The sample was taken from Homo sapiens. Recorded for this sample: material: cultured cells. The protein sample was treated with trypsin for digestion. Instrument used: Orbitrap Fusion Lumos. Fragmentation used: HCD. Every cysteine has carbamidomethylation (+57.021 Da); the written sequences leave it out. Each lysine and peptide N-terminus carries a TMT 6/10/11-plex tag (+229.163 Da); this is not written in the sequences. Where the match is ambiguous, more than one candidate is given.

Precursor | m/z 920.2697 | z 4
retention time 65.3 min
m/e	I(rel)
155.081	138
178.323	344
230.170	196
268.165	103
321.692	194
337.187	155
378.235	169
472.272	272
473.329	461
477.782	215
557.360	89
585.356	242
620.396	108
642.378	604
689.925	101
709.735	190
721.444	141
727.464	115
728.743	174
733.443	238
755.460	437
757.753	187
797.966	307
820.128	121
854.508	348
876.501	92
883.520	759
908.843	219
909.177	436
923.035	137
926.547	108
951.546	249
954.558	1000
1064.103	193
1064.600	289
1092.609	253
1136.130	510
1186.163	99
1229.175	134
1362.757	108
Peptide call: GGQIGLQAPGLSVSGPQGHLESGSGKVTFPK (0.99)
Mods: only the fixed ones
Precursor error: -0.3 ppm
Bond coverage: 19 of 30
From protein: Neuroblast differentiation-associated protein AHNAK (AHNAK, Q09666)
Measured neutral mass: 3677.050 Da
Order taken from the database: G1-Q3, P9-L11, S12-V13, P16-Q17, G23-V27, P30-K31
Identified fragments: int. PG (155.08); whole tag (230.17); int. PGL (268.17); b3 (472.27); y2 (473.33); a4 (557.36); b4 (585.36); y3 (620.40); b5 (642.38); y9^2+ (689.93); y16^3+ (709.74); y4 (721.44); a6 (727.46); y17^3+ (728.74); y10^2+ (733.44); b6 (755.46); y18^3+ (757.75); y11^2+ (797.97); y12^2+ (854.51); b7 (883.52); y23^3+ (908.84); y23^3+ iso1 (909.18); y13^2+ (923.04); y14^2+ (951.55); b8 (954.56); y16^2+ (1064.10); y16^2+ iso1 (1064.60); y17^2+ (1092.61); y18^2+ (1136.13); y20^2+ (1229.18); y23^2+ (1362.76)